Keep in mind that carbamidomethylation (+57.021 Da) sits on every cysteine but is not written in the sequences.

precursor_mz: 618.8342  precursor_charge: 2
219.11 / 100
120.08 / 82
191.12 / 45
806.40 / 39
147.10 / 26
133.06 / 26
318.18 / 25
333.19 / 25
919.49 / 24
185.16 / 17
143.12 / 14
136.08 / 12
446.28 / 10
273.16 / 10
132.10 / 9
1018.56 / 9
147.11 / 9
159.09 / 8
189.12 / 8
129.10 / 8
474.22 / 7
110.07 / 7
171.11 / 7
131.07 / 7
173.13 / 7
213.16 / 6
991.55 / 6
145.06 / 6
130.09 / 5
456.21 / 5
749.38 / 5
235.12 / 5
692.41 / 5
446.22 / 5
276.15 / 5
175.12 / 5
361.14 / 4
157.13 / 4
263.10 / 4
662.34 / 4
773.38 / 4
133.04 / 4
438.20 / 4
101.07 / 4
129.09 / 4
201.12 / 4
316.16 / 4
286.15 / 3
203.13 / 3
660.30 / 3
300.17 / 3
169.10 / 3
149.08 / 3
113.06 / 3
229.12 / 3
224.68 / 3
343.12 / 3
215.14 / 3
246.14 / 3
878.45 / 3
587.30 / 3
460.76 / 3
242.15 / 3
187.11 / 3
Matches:
#1 FAVLGSSELWK (almost certain)
Modified residues: none
Monoisotopic mass: 1235.6550 Da
Mass error: -1.0 ppm
Matched intensity: 66%
Cleavages seen: 7 of 10
Observed mass: 1235.654 Da
Cleavage: one end was not made by the enzyme
Residues the ladder does not order: F1-A2, S6-E8
Ion assignments: 120.08 is Imm-F, 129.10 is y1-18, 130.09 is y1-17, 143.12 is int(AV-28), 145.06 is int(GS), 147.11 is y1, 159.09 is Imm-W, 171.11 is int(AV), 185.16 is int(VL-28), 191.12 is a2, 213.16 is int(VL), 219.11 is b2, 300.17 is b3-18, 316.16 is y2-17, 318.18 is b3, 333.19 is y2, 361.14 is int(GSSE), 446.28 is y3, 749.38 is y6, 773.38 is b8-18, 806.40 is y7, 919.49 is y8, 1018.56 is y9

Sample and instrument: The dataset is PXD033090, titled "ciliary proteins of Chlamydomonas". Derived from Chlamydomonas reinhardtii. The study asks how different transition zone proteins control the protein composition of cilia in Chlamydomonas reinhardtii. Cilia were isolated from wild type and three transition zone mutants (tctn1, cep290, nphp4) and profiled by label-free proteomics. The sample: strain: 21gr (CC-1690, mt+); genotype: wild type; material: cilia. Proteins were digested with trypsin. Mass spectrometer Q Exactive HF, fragmentation HCD.